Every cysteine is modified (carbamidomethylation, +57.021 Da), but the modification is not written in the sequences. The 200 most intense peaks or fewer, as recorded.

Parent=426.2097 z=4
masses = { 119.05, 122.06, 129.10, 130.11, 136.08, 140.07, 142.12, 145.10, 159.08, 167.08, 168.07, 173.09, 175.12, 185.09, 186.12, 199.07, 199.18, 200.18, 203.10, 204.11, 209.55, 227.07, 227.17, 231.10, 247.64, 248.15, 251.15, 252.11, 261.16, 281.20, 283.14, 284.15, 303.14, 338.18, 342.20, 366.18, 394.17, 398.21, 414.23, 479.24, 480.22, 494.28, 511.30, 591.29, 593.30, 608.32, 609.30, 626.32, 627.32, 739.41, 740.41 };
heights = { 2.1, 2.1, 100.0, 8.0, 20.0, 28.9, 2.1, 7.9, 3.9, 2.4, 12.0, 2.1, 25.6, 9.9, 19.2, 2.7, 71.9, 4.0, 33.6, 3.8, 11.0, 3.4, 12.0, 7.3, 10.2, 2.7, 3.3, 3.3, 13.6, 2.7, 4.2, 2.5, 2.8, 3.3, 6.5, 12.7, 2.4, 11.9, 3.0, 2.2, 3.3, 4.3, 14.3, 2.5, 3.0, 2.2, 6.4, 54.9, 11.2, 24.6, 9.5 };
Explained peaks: 203.10 = a2, 175.12 = y1, 136.08 = imm. Y, 247.64 = y3 2+, 231.10 = b2, 494.28 = y3, 204.11 = a2 isotope, 414.23 = internal-DGKL, 248.15 = y3 2+ isotope
Likeliest peptide: TEDGKLTANYDYRR
Assignment confidence: 90%
Mods: none; Elemental formula: C72H112N22O26; Monoisotopic mass: 1700.8118 Da; Measured neutral mass: 1700.810 Da; Stretches of unproven order: T1-E2, D3-D11, Y12-R13
Apparently also in the isolation window: LLDLHNK, 2+, precursor 426.75. Ions: 227.17 = b2, 261.16 = y2, 342.20 = b3, 398.21 = y3, 511.30 = y4, 626.32 = y5, 739.41 = y6

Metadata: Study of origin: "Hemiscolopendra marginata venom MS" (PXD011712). Sample from Hemiscolopendra marginata. Proteomic characterisation of whole venom from two individual centipedes (Hemiscolopendra marginata). Each venom was trypsin-digested, spiked with E. coli protein standards and run in technical triplicate for label-free quantification. The sample: material: whole venom; treatment: spiked with E. coli protein standards. Digestion protease: trypsin. For these measurements the instrument was Q Exactive.